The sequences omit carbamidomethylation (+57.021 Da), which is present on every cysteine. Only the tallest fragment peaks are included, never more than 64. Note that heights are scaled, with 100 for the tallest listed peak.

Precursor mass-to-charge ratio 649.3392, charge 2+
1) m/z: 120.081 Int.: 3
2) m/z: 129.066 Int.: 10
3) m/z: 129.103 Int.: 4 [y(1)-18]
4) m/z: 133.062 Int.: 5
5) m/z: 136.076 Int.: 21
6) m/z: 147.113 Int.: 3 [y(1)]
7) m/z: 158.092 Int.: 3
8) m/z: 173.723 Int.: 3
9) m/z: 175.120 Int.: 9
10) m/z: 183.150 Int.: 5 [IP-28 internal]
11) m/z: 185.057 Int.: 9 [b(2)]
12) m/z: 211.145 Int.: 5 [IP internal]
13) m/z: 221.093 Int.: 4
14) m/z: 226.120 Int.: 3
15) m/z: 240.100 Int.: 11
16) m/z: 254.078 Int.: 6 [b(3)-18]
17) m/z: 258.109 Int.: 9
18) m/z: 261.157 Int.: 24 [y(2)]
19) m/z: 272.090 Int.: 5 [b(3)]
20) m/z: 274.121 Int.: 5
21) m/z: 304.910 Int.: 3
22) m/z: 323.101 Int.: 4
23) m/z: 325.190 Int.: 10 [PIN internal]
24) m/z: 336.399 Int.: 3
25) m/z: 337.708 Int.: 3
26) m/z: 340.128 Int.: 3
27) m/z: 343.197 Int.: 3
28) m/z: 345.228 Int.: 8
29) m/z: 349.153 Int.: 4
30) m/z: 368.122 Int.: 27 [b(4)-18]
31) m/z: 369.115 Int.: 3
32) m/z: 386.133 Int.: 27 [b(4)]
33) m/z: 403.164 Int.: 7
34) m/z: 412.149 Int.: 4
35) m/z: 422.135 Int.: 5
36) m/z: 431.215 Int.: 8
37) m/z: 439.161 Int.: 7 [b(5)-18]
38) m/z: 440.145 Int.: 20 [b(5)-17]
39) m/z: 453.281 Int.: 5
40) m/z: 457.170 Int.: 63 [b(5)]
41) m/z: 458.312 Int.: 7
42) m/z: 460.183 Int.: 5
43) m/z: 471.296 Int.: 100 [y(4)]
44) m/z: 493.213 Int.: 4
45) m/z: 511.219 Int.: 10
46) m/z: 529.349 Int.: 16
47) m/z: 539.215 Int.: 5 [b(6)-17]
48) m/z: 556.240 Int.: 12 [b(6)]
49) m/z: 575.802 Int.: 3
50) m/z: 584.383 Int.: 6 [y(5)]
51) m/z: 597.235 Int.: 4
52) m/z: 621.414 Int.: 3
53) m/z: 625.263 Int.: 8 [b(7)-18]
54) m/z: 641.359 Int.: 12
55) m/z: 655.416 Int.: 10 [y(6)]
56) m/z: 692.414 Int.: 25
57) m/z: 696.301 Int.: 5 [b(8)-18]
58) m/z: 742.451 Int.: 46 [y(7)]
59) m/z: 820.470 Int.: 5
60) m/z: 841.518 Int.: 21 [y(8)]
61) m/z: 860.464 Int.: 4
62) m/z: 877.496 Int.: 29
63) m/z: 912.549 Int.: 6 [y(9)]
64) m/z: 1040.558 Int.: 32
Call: SN[-17.0265]SNAVSAIPINK
Reliability: medium
Close rivals: -

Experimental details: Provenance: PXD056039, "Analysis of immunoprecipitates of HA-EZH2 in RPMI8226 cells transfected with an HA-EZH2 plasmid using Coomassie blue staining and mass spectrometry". Biological source: Homo sapiens. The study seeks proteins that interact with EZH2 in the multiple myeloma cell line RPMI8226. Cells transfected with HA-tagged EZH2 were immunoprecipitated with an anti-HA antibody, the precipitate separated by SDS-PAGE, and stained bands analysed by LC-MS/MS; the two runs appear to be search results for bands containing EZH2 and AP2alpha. The sample was digested using trypsin. Fragmentation by HCD; spectra measured on LTQ Orbitrap.